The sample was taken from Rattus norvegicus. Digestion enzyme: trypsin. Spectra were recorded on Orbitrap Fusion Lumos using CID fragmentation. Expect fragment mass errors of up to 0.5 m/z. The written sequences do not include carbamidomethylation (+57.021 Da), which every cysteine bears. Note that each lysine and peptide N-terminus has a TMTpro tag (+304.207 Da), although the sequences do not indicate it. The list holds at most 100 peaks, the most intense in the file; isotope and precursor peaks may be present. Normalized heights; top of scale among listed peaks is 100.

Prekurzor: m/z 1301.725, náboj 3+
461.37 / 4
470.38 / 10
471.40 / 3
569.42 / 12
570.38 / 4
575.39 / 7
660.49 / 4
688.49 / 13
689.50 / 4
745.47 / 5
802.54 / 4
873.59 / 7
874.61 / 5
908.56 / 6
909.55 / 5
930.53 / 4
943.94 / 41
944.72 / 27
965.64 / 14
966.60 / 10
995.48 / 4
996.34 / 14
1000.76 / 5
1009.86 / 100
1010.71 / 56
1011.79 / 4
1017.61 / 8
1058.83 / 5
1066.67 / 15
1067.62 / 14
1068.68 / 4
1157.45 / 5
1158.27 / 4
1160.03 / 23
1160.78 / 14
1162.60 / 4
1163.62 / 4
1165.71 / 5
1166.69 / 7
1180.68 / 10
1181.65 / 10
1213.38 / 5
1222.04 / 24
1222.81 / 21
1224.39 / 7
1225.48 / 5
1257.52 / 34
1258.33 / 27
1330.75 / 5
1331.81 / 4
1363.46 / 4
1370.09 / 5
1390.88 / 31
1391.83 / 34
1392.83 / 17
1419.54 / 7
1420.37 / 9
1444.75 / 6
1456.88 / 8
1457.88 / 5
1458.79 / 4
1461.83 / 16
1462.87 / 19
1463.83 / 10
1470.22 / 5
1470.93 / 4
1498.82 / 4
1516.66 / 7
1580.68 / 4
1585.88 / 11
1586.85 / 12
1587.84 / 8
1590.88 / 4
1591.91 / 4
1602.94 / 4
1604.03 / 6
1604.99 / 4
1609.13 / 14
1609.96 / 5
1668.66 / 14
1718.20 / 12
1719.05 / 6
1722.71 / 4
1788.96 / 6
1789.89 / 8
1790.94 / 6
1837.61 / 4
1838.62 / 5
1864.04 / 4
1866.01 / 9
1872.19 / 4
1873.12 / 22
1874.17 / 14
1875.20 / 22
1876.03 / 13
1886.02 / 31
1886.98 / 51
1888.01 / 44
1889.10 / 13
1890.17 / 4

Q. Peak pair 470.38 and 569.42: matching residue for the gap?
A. Observed difference: 99.04. Matching residue: valine (V). Residue mass: 99.07.

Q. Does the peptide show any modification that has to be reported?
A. No modifications to list.

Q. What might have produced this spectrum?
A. GVNIGGAGSYIYEKPPTEAPQVTGPIEVPVVR
Confidence: very high

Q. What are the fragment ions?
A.
y4 470.38
y5 569.42
y8 908.56
y9 965.64
y10 1066.67
y11 1165.71
y13 1390.88
y14 1461.83
y15 1590.88
y17 1788.96
y18 1886.02
y18^2 943.94
y19^2 1160.03
y20^2 1224.39
y31^3 1181.65
b2 461.37
b3 575.39
b4 688.49
b5 745.47
b6 802.54
b7 873.59
b8 930.53
b9 1017.61
b10 1180.68
b12 1456.88
b13 1585.88
b14^2 1009.86
b18^2 1222.04
b19^2 1257.52
b22^2 1419.54
b10-18 1162.60
a4 660.49
y4 iso1 471.40
y5 iso1 570.38
b4 iso1 689.50
b7 iso1 874.61
y9 iso1 966.60
b12 iso1 1457.88
b13 iso1 1586.85
y15 iso1 1591.91